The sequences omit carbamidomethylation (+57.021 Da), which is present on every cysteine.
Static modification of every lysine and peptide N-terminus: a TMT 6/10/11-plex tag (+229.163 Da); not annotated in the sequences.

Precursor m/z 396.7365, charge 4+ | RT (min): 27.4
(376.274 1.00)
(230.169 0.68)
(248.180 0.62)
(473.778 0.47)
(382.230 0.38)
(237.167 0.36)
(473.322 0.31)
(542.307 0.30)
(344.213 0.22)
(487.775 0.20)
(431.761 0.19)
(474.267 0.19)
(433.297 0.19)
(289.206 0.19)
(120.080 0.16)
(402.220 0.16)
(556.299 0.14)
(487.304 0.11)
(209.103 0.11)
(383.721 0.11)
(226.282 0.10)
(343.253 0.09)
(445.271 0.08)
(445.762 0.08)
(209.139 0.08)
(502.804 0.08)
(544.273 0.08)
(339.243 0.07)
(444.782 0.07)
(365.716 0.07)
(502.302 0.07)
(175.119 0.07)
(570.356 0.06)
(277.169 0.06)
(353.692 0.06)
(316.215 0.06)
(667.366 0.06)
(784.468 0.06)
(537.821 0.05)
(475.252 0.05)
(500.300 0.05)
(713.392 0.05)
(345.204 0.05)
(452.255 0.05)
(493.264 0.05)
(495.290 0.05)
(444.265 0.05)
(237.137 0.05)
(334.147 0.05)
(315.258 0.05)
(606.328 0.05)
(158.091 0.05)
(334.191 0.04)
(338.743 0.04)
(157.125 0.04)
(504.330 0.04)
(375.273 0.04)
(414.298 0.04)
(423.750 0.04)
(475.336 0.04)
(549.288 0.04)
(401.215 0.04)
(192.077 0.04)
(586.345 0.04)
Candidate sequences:
#1 LACRPFHPK (99%)
Elemental formula: C67[13C]8H120N18[15N]2O15S | Calculated mass: 1582.9172 Da | Error: -0.2 ppm | From protein: 3-oxoacyl-[acyl-carrier-protein] synthase, mitochondrial (OXSM, Q9NWU1) | Taxon: Homo sapiens | Observed mass: 1582.917 Da | Order not shown by the fragments: C3-R4, P5-F6
Fragment assignments:
y1 376.274
y2 473.322
y2^2 237.167
b1 343.253
b2 414.298
b4^2 365.716
b6^2 487.775
b7^2 556.299
b4-NH3 713.392
a1 315.258
imm(F) 120.080
tag ion 230.169

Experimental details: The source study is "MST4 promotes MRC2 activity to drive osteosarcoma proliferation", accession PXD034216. Sample: Homo sapiens. Experimental condition: strain: SaOS-2; material: osteosarcoma cells; tmt mix: MST4 overexpression and empty vector control, three replicates each. The peptides come from proteins digested with trypsin. The instrument was Orbitrap Fusion, and the fragmentation method was HCD.